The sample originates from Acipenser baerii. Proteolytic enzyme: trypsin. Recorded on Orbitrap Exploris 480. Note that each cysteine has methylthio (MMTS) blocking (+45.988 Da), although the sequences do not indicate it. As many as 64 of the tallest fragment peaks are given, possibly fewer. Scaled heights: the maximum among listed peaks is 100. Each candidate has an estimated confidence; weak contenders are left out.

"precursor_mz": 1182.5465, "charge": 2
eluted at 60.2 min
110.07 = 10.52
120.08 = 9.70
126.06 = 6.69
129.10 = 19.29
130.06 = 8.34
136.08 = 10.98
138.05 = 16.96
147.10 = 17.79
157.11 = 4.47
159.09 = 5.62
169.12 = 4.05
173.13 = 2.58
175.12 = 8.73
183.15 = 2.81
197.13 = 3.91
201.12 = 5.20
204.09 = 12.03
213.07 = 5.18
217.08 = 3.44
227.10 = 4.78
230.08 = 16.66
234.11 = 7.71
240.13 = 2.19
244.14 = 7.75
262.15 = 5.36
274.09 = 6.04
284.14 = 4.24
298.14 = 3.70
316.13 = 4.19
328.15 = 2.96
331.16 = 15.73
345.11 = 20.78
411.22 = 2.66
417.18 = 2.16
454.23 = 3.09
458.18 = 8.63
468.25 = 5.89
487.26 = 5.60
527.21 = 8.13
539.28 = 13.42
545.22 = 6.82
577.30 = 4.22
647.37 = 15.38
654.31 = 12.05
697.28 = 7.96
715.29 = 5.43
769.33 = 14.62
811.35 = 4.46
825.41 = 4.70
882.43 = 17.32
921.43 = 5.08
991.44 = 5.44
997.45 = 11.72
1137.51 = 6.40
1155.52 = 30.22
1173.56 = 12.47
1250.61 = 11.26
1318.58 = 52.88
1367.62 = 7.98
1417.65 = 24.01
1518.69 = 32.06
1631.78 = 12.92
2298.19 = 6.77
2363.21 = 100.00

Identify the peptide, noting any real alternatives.
1) NDDLSSTLTVYSADIDDAGTYK | 0.99

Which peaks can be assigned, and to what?
136.08 [immonium Y], 173.13 [internal LS-CO], 201.12 [internal LS], 230.08 [b2], 345.11 [b3], 411.22 [y3], 458.18 [b4], 468.25 [y4], 527.21 [b5-H2O], 539.28 [y5], 545.22 [b5], 654.31 [y6], 715.29 [b7-H2O], 769.33 [y7], 882.43 [y8], 997.45 [y9], 1137.51 [y11-H2O], 1155.52 [y11], 1318.58 [y12], 1367.62 [b13], 1417.65 [y13], 1518.69 [y14], 1631.78 [y15]

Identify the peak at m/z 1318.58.
m/z 1318.58 corresponds to y12, i.e. the last 12 residues (YSADIDDAGTYK), charge 1+.

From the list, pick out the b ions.
b2, b3, b4, b5 and b13.

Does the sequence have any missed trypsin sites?
The peptide contains none.